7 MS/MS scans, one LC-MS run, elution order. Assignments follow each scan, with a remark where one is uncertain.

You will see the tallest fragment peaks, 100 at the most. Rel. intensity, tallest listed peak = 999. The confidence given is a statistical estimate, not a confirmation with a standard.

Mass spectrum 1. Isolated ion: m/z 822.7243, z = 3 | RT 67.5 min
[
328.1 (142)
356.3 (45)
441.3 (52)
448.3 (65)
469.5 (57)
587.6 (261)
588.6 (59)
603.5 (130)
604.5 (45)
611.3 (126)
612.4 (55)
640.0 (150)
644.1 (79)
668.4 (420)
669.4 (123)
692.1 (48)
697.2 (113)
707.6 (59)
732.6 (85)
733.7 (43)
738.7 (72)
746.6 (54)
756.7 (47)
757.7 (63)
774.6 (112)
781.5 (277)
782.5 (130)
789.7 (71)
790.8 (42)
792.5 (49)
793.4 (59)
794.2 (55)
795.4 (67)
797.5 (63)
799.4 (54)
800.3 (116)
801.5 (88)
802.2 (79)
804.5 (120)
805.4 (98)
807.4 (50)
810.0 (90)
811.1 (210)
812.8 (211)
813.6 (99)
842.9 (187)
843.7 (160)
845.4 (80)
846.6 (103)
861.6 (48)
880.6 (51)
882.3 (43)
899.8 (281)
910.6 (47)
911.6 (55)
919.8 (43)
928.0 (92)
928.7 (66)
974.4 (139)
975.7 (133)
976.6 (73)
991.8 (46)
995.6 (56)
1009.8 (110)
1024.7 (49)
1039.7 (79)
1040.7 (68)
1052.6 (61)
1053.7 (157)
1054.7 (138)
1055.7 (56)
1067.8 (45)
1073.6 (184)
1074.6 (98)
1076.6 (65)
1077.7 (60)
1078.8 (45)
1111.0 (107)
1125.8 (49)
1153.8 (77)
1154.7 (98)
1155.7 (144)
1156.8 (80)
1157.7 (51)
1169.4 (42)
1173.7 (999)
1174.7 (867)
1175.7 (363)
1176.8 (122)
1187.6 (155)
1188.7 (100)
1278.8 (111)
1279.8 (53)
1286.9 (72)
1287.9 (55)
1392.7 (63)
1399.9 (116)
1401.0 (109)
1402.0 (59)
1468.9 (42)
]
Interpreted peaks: 448.3 y4, 611.3 y5, 668.4 y6, 781.5 y7, 880.6 y8, 995.6 y9, 1278.8 y12, 640.0 y12++, 1392.7 y13, 697.2 y13++, 746.6 y14++, 811.1 y15++, 846.6 y16++, 328.1 b3, 774.6 b7, 845.4 b8, 974.4 b9, 1073.6 b10, 1187.6 b11, 842.9 b16++, 899.8 b17++, 928.0 b18++, 1009.8 b19++, 612.4 y5 iso1, 669.4 y6 iso1, 782.5 y7 iso1, 1074.6 b10 iso1, 1188.7 b11 iso1, 1279.8 y12 iso1
Peptide matches:
  QAQELGFAEVNPDADVLGYDSAR at M+1 - 0.98
Modified residues: none
Formula: C106H161N29O39
Taxon: Clostridioides difficile

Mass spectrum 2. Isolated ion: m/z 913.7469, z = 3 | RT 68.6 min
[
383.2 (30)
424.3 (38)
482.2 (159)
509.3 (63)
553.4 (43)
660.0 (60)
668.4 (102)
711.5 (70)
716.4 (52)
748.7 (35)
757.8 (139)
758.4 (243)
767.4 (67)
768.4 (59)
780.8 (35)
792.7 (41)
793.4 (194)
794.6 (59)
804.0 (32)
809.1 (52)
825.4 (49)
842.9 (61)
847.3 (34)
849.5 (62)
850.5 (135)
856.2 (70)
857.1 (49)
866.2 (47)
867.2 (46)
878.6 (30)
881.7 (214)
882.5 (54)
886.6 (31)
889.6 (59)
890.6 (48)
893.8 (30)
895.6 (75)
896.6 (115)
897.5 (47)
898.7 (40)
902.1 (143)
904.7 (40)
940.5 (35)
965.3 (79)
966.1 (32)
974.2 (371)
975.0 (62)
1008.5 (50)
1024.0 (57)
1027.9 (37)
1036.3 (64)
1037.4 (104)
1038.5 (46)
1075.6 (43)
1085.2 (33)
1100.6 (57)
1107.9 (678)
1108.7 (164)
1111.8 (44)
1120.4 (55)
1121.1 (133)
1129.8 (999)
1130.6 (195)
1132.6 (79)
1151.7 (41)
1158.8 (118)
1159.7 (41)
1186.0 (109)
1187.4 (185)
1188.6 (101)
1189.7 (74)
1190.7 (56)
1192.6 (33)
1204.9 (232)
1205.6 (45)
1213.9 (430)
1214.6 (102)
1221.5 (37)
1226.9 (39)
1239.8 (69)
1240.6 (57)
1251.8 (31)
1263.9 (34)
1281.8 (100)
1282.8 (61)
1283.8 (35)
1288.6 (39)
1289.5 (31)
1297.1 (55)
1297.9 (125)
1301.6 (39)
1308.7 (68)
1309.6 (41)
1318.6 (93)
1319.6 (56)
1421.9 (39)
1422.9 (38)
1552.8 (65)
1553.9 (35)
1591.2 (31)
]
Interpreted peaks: 424.3 y3, 553.4 y4, 668.4 y5, 767.4 y6, 1100.6 y8, 1187.4 y9, 1318.6 y10, 809.1 y13++, 974.2 y16++, 1129.8 y19++, 1213.9 y21++, 482.2 b5, 793.4 b8, 1008.5 b10, 1308.7 b13, 1552.8 b15, 1158.8 b21++, 1204.9 y21-H2O++ or y21-NH3++, 794.6 b8 iso1, 1188.6 y9 iso1, 1309.6 b13 iso1, 1319.6 y10 iso1, 1553.9 b15 iso1
Peptide matches:
  VDVPAPDVNTN[Deamidated]GQIMSWM[Oxidation]VDEYNK - 0.80
  VDVPAPDVNTNGQ[Deamidated]IMSWM[Oxidation]VDEYNK - 0.10

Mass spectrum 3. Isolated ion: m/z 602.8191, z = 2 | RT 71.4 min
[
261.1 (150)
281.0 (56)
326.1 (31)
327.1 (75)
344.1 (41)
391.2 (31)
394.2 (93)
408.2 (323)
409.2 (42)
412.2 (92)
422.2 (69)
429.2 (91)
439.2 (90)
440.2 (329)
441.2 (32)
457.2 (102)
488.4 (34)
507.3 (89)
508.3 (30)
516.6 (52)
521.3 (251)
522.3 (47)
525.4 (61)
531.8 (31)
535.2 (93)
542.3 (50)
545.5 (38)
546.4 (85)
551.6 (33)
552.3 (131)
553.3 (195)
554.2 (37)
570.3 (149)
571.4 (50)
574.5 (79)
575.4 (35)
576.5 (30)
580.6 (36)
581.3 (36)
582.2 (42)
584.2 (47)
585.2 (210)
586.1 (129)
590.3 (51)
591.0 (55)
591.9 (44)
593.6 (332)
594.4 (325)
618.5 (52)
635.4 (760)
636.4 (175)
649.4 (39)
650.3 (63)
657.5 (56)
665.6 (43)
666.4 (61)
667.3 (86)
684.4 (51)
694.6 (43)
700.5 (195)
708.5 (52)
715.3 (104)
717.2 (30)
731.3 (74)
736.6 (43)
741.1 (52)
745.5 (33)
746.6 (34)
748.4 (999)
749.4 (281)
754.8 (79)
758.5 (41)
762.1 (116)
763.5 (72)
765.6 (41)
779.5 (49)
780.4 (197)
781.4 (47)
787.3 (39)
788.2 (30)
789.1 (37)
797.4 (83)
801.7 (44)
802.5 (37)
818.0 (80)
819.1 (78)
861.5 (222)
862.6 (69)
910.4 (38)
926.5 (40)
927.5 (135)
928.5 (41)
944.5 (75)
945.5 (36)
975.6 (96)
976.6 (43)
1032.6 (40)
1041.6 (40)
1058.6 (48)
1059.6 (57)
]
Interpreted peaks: 261.1 y2, 408.2 y3, 521.3 y4, 635.4 y5, 748.4 y6, 861.5 y7, 975.6 y8, 1032.6 y9, 344.1 b4, 457.2 b5, 570.3 b6, 684.4 b7, 797.4 b8, 944.5 b9, 1058.6 b10, 391.2 y3-NH3, 326.1 b4-H2O, 327.1 b4-NH3, 439.2 b5-H2O, 440.2 b5-NH3, 552.3 b6-H2O, 553.3 b6-NH3, 666.4 b7-H2O, 667.3 b7-NH3, 780.4 b8-NH3, 926.5 b9-H2O, 927.5 b9-NH3, 1041.6 b10-NH3, 429.2 a5, 593.6 p-H2O++, 409.2 y3 iso1, 441.2 b5-NH3 iso1, 522.3 y4 iso1, 554.2 b6-NH3 iso1, 571.4 b6 iso1, 636.4 y5 iso1, 749.4 y6 iso1, 781.4 b8-NH3 iso1, 862.6 y7 iso1, 928.5 b9-NH3 iso1, 945.5 b9 iso1, 976.6 y8 iso1
Peptide matches:
  GN[Deamidated]GNLLNLFNK - 0.98
Modified residues: deamidation on N2
Formula: C53H85N15O17
Taxon: Clostridioides difficile

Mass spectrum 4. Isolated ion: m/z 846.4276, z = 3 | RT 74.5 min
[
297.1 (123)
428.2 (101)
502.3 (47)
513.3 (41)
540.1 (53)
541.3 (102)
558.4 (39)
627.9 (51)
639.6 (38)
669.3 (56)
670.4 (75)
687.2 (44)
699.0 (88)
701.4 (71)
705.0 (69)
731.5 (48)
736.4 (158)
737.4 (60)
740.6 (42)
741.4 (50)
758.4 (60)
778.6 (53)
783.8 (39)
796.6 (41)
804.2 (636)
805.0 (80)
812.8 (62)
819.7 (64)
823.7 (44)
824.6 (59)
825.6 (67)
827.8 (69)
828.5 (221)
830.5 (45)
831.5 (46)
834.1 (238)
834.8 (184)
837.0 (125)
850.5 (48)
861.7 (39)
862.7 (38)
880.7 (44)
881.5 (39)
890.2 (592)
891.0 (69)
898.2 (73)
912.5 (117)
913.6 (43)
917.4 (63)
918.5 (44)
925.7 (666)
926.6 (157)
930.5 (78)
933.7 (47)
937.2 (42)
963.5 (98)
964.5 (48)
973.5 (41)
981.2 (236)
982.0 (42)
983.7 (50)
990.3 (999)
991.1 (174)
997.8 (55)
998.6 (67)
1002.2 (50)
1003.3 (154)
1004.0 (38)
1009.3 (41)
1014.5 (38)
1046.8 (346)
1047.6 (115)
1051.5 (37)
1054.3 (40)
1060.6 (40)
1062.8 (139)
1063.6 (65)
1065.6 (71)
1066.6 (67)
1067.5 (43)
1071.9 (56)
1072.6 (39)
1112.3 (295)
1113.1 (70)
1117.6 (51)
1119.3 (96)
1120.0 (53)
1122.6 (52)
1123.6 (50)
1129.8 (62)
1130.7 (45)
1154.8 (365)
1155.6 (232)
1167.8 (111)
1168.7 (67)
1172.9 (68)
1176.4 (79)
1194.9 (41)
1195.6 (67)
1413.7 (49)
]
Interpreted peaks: 502.3 y4, 736.4 y6, 850.5 y7, 963.5 y8, 1167.8 y10, 699.0 y12++, 804.2 y14++, 890.2 y16++, 925.7 y17++, 990.3 y18++, 1046.8 y19++, 1112.3 y20++, 558.4 b5, 687.2 b6, 758.4 b7, 930.5 b9, 981.2 y18-H2O++, 297.1 b3-NH3, 428.2 b4-NH3, 541.3 b5-NH3, 669.3 b6-H2O, 912.5 b9-H2O, 834.8 b16-H2O++, 737.4 y6 iso1, 913.6 b9-H2O iso1, 964.5 y8 iso1, 1168.7 y10 iso1
Peptide matches:
  QGQMLEAGDPLTQGFINPHDIVR at M+1 - 0.99
Modified residues: none
Formula: C110H174N32O35S
Taxon: Clostridioides difficile

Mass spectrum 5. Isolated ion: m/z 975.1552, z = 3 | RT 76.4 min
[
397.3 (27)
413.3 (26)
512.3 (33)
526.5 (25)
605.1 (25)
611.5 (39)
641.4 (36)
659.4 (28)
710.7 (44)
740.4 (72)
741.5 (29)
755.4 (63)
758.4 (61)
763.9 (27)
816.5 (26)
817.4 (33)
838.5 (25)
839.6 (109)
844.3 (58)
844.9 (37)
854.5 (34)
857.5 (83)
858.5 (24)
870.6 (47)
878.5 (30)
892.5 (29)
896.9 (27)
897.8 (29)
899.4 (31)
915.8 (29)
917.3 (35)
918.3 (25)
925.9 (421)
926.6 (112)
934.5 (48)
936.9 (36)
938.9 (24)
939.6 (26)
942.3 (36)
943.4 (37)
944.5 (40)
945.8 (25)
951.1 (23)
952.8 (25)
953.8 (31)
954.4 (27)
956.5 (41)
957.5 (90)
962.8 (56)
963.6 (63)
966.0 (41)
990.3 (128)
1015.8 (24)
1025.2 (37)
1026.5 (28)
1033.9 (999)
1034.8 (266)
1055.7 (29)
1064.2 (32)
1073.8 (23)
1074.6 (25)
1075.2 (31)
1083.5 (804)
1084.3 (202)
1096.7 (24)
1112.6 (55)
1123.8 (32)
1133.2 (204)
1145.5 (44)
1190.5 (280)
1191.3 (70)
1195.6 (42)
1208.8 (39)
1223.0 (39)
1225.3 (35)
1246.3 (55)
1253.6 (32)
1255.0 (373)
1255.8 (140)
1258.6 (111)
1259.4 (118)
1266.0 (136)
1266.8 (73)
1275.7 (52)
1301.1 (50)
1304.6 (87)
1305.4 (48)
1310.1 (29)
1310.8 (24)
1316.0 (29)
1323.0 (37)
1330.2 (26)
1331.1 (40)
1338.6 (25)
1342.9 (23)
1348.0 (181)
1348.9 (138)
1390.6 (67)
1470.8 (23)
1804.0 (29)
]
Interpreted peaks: 925.9 y16++, 990.3 y17++, 1033.9 y18++, 1083.5 y19++, 1133.2 y20++, 1190.5 y21++, 1255.0 y22++, 1304.6 y23++, 1348.0 y24++, 659.4 b6, 758.4 b7, 857.5 b8, 944.5 b9, 1258.6 b12, 1338.6 b24++, 816.5 y7-H2O, 397.3 b4-H2O, 1112.6 b11-H2O, 858.5 b8 iso1
Peptide matches:
  VESVEDVVSEGQEVEVYVLDVN[Deamidated]KETK - 0.50
  VESVEDVVSEGQ[Deamidated]EVEVYVLDVNKETK - 0.40
Taxon: Clostridioides difficile

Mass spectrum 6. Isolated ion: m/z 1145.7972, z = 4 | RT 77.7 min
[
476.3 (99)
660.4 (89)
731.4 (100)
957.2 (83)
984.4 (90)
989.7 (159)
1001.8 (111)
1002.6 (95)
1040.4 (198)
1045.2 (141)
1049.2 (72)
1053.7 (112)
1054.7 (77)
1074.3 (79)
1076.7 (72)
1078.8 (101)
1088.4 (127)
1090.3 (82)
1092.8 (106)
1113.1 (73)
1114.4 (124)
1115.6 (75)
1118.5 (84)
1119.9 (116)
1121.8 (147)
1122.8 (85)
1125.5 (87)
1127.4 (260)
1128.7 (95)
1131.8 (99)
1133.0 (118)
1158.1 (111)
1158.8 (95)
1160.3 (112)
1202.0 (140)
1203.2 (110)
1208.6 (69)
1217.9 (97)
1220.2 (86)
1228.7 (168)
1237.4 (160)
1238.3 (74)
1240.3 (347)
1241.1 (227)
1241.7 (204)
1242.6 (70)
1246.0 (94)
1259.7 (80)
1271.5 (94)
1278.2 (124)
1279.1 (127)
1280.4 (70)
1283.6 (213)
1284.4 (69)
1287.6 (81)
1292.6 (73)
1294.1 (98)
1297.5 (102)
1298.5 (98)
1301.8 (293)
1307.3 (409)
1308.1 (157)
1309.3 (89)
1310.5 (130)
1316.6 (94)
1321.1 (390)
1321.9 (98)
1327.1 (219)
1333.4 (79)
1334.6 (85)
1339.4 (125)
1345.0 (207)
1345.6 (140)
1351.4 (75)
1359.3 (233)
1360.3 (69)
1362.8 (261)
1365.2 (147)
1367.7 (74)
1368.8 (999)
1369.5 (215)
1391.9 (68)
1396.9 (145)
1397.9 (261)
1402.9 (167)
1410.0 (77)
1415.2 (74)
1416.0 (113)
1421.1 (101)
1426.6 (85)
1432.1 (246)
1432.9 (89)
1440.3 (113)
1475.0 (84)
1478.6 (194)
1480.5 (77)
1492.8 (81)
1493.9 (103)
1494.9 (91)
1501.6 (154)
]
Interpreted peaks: 476.3 y4, 660.4 y6, 731.4 y7, 1088.4 y10, 1345.6 y12, 1237.4 y21++, 1053.7 b19++, 1217.9 b22++, 1367.7 b24++, 1307.3 b34+++, 1208.6 b22-H2O++
Peptide matches:
  DGLSDIFNNYHMGITAENIAEQWNITREEQDELALASQNK at M+2 - 0.70
  DGLSDIFNNYHMGITAENIAEQWN[Deamidated]ITREEQDELALASQNK at M+1 - 0.15
  DGLSDIFNNYHMGITAENIAEQWNITREEQ[Deamidated]DELALASQNK at M+1 - 0.05
Taxon: Clostridioides difficile

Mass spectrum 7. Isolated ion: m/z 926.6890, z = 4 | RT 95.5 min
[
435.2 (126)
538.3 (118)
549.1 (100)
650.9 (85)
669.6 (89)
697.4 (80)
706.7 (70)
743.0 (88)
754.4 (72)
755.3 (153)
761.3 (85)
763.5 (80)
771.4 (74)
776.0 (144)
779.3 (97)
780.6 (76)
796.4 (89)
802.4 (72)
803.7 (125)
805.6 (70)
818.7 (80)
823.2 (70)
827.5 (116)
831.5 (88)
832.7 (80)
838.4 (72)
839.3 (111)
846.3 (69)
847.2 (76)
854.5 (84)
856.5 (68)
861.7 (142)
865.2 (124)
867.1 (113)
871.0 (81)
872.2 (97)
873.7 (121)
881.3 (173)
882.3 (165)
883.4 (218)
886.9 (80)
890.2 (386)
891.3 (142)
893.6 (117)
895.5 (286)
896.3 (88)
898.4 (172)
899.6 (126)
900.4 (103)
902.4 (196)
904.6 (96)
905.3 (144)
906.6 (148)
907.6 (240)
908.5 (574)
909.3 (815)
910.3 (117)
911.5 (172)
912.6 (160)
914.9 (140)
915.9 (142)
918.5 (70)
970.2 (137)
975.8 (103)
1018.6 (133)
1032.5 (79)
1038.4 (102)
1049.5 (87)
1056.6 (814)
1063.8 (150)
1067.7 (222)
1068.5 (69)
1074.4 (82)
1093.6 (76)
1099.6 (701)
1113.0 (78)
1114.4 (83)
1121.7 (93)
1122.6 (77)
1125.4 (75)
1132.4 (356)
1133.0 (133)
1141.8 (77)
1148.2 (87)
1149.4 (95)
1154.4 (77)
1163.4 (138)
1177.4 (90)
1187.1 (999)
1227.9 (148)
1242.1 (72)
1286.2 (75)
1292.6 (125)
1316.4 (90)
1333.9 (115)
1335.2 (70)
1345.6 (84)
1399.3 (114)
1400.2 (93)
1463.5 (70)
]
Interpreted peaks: 538.3 y4, 779.3 y6, 907.6 y7, 1121.7 y9, 754.4 y12++, 854.5 y14++, 1316.4 b11, 1063.8 b18++, 1227.9 b21++, 1399.3 b24++, 1463.5 b25++, 1056.6 b27+++, 1132.4 b29+++, 1122.6 y9 iso1
Peptide matches:
  TSEFLWQEGHTLHETAEEAQEETIQQLEVYK - 0.99
Modified residues: none
Formula: C163H243N41O58
Taxon: Clostridioides difficile

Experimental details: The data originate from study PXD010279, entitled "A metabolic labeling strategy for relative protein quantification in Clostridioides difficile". This sample is of Clostridioides difficile 630 origin. Cytosolic protein from sonicated cells, 14N sample mixed 1:1 with 15N heavy standard, SDS-PAGE with 10 gel slices, in-gel trypsin digestion, iRT peptides; nanoLC C18 80 min gradient, LTQ Orbitrap Velos Pro, top-20 DDA. Sample conditions: strain: 630Δerm; material: cells; extract: cytosolic protein fraction; medium: brain heart infusion (BHI) complex medium; time: late exponential phase; internal standard: 15N-labelled cells grown on 15N-CDCM. The protease used was trypsin. MS/MS on LTQ Orbitrap Velos, fragmentation by CID. Fragment m/z values are accurate only to about 0.5.